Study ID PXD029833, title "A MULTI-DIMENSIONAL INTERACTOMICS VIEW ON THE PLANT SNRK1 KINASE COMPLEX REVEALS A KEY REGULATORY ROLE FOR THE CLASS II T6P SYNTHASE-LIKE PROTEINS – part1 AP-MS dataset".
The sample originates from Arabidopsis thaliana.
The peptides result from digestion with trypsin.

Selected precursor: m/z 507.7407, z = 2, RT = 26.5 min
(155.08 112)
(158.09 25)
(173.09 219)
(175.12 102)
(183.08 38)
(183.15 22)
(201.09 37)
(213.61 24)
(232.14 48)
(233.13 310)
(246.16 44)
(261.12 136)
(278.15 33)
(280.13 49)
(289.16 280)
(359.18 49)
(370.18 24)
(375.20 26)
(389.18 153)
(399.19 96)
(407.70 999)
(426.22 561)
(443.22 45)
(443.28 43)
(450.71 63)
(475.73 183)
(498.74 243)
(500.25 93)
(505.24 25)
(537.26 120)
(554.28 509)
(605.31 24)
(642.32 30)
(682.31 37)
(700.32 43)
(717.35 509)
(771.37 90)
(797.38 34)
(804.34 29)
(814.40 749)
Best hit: EAPYQHGGR
Confidence in the match: 99%
Mods: none; Formula: C43H63N15O14; Theoretical neutral mass: 1013.4679 Da; Precursor mass error: -1.0 ppm; Bond coverage: 8 of 8; Neutral mass: 1013.467 Da
Fragment matches: 158.09: y1-NH3, 173.09: a2, 175.12: y1, 183.08: b2-H2O, 201.09: b2, 213.61: y4++, 232.14: y2, 233.13: internal PY-CO, 261.12: internal PY, 280.13: b3-H2O, 289.16: y3, 359.18: y6++, 389.18: internal PYQ, 399.19: y7-NH3++, 407.70: y7++, 426.22: y4, 443.22: y8++, 498.74: p-H2O++, 537.26: y5-NH3, 554.28: y5, 700.32: y6-NH3, 717.35: y6, 814.40: y7